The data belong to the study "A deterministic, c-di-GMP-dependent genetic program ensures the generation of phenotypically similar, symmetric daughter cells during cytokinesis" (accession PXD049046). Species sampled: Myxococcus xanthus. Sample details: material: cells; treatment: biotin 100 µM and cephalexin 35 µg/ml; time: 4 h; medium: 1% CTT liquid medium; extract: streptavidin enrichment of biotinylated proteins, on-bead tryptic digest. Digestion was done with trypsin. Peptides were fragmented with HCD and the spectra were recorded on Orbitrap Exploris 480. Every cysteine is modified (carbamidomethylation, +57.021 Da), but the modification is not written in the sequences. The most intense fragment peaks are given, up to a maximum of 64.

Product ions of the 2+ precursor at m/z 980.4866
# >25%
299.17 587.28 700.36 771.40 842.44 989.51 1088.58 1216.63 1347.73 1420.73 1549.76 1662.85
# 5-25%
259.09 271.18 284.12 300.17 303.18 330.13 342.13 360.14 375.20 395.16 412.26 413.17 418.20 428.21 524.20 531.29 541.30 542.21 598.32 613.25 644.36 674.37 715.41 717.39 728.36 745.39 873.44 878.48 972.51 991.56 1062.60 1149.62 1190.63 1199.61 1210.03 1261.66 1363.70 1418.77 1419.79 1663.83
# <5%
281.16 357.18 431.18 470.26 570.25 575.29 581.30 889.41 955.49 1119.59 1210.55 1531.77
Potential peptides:
1) (pyro)-QATEEAPTSALYAILDGAR, confident, 99%
PTMs: cyclisation to pyroglutamate on the N-terminus | Calculated monoisotopic mass: 1958.9585 Da | Mass error: +0.1 ppm | Cleavages seen: 12 of 18 | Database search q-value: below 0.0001 | Measured neutral mass: 1958.959 Da
Ion assignments: {"284.12": "b3", "303.18": "y3", "330.13": "int. EEA", "342.13": "int. TEE-H2O", "357.18": "int. APTS", "360.14": "int. TEE", "395.16": "b4-H2O", "413.17": "b4", "418.20": "y4", "431.18": "int. ATEE", "470.26": "int. PTSAL", "524.20": "b5-H2O", "531.29": "y5", "542.21": "b5", "613.25": "b6", "674.37": "y13 2+", "715.41": "y7", "878.48": "y8", "991.56": "y9", "1062.60": "y10", "1149.62": "y11", "1347.73": "y13", "1418.77": "y14"}
Probably co-isolated: NALLEGFQVFAALPDEAR/2 at m/z 981.01, with b3 299.17, y3 375.20, b4 412.26, b5 541.30, y5 587.28, b6 598.32, y6 700.36, b7 745.39, y7 771.40, y8 842.44, b9 972.51, y9 989.51, y10 1088.58, y11 1216.63, b12 1261.66, y12 1363.70, y13 1420.73, y14 1549.76, y15 1662.85